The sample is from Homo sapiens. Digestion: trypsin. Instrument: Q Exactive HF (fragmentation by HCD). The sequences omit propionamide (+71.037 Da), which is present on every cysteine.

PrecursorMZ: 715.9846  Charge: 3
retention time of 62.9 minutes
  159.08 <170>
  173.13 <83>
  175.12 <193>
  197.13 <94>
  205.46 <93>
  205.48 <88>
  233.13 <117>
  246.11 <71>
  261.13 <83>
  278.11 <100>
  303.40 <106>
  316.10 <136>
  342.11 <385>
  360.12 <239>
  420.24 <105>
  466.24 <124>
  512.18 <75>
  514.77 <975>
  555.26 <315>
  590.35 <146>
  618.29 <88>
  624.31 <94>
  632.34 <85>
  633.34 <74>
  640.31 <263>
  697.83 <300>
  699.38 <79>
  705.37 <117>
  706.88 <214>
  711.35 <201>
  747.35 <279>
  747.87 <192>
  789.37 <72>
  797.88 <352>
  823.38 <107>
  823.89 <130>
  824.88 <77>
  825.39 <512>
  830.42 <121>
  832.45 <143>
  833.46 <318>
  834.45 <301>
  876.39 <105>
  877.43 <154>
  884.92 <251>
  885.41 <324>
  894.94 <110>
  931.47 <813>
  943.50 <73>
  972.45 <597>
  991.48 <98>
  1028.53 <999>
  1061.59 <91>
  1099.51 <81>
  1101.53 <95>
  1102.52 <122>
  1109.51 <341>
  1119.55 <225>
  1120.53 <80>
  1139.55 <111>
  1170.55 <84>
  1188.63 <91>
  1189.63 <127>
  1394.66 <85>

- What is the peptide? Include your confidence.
  1. ETM[Oxidation]CTVDGLHFNSTYNAR, 99%

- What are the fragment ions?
  y1 175.12, y5 624.31, y6 711.35, y7 825.39, y8 972.45, y9 1109.51, y9²⁺ 555.26, y11²⁺ 640.31, y12 1394.66, y12²⁺ 697.83, y13²⁺ 747.35, y14²⁺ 797.88, y15²⁺ 884.92, y14-NH3²⁺ 789.37, y15-NH3²⁺ 876.39, b3-H2O 360.12, y15²⁺ isotope 885.41

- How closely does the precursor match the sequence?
  The computed m/z is 715.9825; the error is therefore +3.0 ppm.

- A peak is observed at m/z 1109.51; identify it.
  That peak, m/z 1109.51, is y9: the last 9 residues (HFNSTYNAR), charge 1+.

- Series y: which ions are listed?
  y1, y5, y6, y7, y8, y9, y11, y12, y13, y14 and y15.

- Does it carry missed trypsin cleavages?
  Count: 0.